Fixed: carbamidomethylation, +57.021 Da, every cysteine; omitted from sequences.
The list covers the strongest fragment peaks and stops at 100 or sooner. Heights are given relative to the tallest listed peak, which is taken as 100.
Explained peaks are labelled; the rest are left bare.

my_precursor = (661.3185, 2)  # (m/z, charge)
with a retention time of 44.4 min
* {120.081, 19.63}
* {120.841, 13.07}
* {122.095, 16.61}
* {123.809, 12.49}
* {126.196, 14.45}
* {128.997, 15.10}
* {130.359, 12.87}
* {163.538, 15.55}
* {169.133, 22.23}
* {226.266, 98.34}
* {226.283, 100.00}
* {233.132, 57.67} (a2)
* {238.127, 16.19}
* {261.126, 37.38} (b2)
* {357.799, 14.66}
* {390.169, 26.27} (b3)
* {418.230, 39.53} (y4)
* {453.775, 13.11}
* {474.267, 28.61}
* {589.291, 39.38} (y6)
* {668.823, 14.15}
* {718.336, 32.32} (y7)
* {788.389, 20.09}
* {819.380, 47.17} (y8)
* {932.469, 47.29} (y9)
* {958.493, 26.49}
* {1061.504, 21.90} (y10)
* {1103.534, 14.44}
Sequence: M(ox)LELTEGNPSSK [0.99]
Modifications: oxidation on M1; Formula: C54H92N14O22S; Monoisotopic mass: 1320.6231 Da; Protein: DNA-directed RNA polymerase subunit beta N-terminal section (rpoB1, Q8HTL6); Species: Chlamydomonas reinhardtii

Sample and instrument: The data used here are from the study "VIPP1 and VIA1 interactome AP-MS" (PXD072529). Organisms in this study: Synechocystis sp. PCC 6803 and Chlamydomonas reinhardtii. The digesting enzyme was trypsin. Peptide fragmentation: HCD.